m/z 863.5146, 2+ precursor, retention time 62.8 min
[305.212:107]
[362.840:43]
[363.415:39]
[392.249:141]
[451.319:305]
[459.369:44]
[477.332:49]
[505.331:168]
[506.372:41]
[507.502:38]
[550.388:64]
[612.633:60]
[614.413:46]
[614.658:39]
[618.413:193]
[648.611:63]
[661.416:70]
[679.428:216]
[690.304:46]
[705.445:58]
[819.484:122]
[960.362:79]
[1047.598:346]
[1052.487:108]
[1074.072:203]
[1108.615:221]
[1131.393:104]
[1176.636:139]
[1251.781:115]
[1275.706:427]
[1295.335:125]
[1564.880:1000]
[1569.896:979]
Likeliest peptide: [+304.2071]-SLLSNLDEVK[+304.2071]
Certainty: confident, 99%
Runners-up: n/a
Formula: C64[13C]14H134N14[15N]4O24
Theoretical neutral mass: 1725.0169 Da
Precursor error: -1.3 ppm
Share of listed intensity explained: 45%
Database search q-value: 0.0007
Protein match: Programmed cell death 6-interacting protein (PDCD6IP, Q8WUM4)
Location: 554-563
Organism: Homo sapiens
Measured neutral mass: 1725.015 Da
Order not shown by the fragments: L6-D7
Assigned peaks: [(451.32, "y1"), (550.39, "y2"), (679.43, "y3"), (1108.62, "y7"), (392.25, "b1"), (505.33, "b2"), (618.41, "b3"), (705.45, "b4"), (819.48, "b5"), (1047.60, "b7"), (1176.64, "b8"), (1275.71, "b9"), (661.42, "y3-H2O"), (477.33, "a2"), (305.21, "cleaved tag")]

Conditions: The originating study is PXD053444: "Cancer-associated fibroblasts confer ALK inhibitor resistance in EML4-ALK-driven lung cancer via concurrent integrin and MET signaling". The sample originates from Homo sapiens. Recorded for this sample: run type: fraction series; extract: whole proteome (no phospho-enrichment); tmt channels: vehicle (DMSO) or ALK inhibitor (AL1), monoculture or coculture with fibroblasts, 4 replicates each; fraction: 17. The digestion used trypsin. For these measurements the instrument was Q Exactive.